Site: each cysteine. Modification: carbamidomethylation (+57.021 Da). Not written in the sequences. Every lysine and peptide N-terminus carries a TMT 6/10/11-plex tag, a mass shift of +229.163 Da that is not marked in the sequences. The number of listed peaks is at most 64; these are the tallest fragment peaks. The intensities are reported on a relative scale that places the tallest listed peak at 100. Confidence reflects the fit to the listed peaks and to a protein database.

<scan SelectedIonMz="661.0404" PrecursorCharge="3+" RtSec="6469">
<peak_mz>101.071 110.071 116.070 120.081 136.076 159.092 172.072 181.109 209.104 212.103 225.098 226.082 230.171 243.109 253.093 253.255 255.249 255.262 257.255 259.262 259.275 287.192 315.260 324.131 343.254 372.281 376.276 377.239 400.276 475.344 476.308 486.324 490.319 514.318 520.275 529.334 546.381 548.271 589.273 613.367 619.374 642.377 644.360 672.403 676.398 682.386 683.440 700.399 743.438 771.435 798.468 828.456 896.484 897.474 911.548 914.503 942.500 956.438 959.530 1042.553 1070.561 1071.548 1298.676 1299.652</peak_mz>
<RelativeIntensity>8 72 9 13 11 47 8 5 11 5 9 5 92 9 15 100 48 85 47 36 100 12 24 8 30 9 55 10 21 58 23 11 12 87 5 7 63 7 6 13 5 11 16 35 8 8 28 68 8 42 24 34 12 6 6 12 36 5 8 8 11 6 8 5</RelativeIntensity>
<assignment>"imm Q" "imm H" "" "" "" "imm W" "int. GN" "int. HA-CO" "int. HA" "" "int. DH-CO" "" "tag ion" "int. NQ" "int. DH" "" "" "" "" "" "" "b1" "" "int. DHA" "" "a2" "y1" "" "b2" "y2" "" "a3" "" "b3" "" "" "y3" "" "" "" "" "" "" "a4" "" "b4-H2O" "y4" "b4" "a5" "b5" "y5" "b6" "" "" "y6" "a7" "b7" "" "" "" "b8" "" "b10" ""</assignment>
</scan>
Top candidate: GLNWAGNQIDHAVK
Match confidence: 99%
Modifications: only the fixed ones; Elemental formula: C83[13C]8H143N23[15N]2O24; Share of listed intensity explained: 57%; Backbone bonds with an ion: 13 of 13; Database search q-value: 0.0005; Taxon: Mytilus galloprovincialis; Neutral mass: 1980.099 Da

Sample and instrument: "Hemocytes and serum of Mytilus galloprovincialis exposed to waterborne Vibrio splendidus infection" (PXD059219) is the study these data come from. Species of origin: Mytilus galloprovincialis. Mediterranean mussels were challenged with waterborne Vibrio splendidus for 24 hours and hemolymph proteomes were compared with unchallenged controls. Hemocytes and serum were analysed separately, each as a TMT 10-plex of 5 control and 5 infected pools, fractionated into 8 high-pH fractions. Sample conditions: run type: fraction series; material: hemocytes; tmt mix: 5 control and 5 Vibrio splendidus infected pools; fraction: high pH fraction 6. Proteolytic enzyme: trypsin. Data acquired on LTQ Orbitrap Elite.